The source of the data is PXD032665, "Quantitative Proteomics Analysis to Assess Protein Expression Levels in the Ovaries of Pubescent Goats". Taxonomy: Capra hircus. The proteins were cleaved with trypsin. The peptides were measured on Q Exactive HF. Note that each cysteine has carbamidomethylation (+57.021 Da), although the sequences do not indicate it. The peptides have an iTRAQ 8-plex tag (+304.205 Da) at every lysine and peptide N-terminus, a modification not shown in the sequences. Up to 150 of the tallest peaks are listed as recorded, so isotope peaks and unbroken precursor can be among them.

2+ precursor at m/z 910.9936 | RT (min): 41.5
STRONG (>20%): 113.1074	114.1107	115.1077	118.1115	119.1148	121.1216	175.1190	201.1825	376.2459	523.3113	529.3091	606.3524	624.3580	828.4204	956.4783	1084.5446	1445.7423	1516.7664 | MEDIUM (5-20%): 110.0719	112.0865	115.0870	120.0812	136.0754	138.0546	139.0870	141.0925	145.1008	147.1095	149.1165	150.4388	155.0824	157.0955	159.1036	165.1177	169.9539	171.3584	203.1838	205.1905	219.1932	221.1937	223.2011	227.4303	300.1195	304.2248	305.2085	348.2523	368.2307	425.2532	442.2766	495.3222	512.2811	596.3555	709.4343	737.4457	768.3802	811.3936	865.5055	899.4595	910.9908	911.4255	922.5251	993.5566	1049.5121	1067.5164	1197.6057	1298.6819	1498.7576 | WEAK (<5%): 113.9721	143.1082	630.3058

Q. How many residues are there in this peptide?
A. The peptide is 15 residues long.

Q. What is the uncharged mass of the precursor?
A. Subtract 1.00728 from the m/z and multiply the result by 2: 1819.973 Da.

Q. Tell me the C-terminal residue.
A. Arginine, i.e. R.

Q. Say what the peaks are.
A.
m/z 175.1190: y1
m/z 442.2766: y4
m/z 529.3091: y5
m/z 828.4204: y8
m/z 899.4595: y9
m/z 956.4783: y10
m/z 1084.5446: y11
m/z 1197.6057: y12
m/z 1298.6819: y13
m/z 1445.7423: y14
m/z 376.2459: b1
m/z 523.3113: b2
m/z 624.3580: b3
m/z 737.4457: b4
m/z 865.5055: b5
m/z 922.5251: b6
m/z 993.5566: b7
m/z 368.2307: y3-NH3
m/z 425.2532: y4-NH3
m/z 512.2811: y5-NH3
m/z 811.3936: y8-NH3
m/z 1067.5164: y11-NH3
m/z 606.3524: b3-H2O
m/z 1516.7664: b13-NH3
m/z 348.2523: a1
m/z 495.3222: a2
m/z 910.9908: precursor++
m/z 155.0824: int GP
m/z 300.1195: int PSD
m/z 112.0865: R-NH3 immonium
m/z 113.1074: reporter ion
m/z 114.1107: reporter ion
m/z 115.1077: reporter ion
m/z 118.1115: reporter ion
m/z 119.1148: reporter ion
m/z 121.1216: reporter ion

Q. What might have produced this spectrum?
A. AFTIQGAPSDSGPLR
Assignment confidence: confident, 99%

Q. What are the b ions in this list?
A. b1, b2, b3, b4, b5, b6 and b7.